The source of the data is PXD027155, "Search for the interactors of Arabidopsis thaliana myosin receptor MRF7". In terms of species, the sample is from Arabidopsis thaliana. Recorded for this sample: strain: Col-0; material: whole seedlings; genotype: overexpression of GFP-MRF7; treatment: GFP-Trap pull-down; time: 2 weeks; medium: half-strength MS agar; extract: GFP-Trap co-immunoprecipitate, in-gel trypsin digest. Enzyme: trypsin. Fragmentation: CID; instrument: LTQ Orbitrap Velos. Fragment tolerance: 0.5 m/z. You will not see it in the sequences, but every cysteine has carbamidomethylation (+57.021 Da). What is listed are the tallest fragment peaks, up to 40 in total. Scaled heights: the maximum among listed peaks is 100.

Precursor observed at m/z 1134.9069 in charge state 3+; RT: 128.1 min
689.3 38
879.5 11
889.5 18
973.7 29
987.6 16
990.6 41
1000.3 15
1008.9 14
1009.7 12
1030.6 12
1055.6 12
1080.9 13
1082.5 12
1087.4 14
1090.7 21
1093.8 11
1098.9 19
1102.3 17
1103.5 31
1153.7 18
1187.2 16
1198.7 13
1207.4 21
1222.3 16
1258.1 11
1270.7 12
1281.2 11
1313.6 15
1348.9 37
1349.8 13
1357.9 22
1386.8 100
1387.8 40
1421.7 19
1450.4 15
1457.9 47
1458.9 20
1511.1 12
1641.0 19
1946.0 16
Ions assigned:
y7+: 689.3
y9+ +TV: 889.5
y10+ +T: 990.6
y11+ +I: 1103.5
y13+ +PW: 1386.8
y14+ +A: 1457.9
y17++ +SNV: 879.5
y24++: 1187.2
y31++: 1511.1
b11+: 1030.6
b12+ +G: 1087.4
b21+: 1946.0
b21++: 973.7
b22++ +A: 1008.9
b25++ +PWI: 1207.4
b26++ +T: 1258.1
b28++ +TV: 1357.9
b30++ +GA: 1421.7
b31++ +G: 1450.4
y26-H2O++: 1270.7
b22-H2O++: 1000.3
b28-H2O++: 1348.9
y13+ M+1: 1387.8
y14+ M+1: 1458.9
Top candidate: GILVSCSAGNAGPSSSSLSNVAPWITTVGAGTLDR 90%
PTMs: only the fixed ones
Theoretical neutral mass: 3401.6885 Da
Precursor mass error: +3.0 ppm
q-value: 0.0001
Precursor neutral mass: 3401.699 Da